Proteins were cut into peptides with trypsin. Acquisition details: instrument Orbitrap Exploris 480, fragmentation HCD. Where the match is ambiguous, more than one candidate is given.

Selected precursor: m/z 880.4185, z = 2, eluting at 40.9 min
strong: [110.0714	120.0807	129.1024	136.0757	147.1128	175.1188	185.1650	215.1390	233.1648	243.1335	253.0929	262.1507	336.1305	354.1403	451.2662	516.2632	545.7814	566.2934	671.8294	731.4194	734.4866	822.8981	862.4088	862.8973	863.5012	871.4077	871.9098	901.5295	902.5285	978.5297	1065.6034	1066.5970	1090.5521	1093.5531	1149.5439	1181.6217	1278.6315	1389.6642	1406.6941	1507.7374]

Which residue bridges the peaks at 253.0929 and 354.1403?
Here the gap is 101.0474, a match for threonine (T) with its residue mass of 101.0477.

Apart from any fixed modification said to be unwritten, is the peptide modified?
The answer is no.

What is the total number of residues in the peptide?
The peptide is 15 residues long.

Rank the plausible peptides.
1. DHTQGQDDALLDIYR (confidence 99%)

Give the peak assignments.
mz,ion
175.1188,y1
451.2662,y3
566.2934,y4
863.5012,y7
978.5297,y8
1093.5531,y9
1278.6315,y11
1406.6941,y12
1507.7374,y13
822.8981,y14²⁺
253.0929,b2
354.1403,b3
1389.6642,y12-NH3
336.1305,b3-H2O
871.4077,parent-H2O²⁺
871.9098,parent-NH3²⁺
110.0714,H immonium
136.0757,Y immonium

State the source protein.
DNA-directed RNA polymerase subunit beta (rpoB, A0A2A2UBE1, Streptomyces albidoflavus), residues 252 to 266; number of other genes with the same peptide: 1.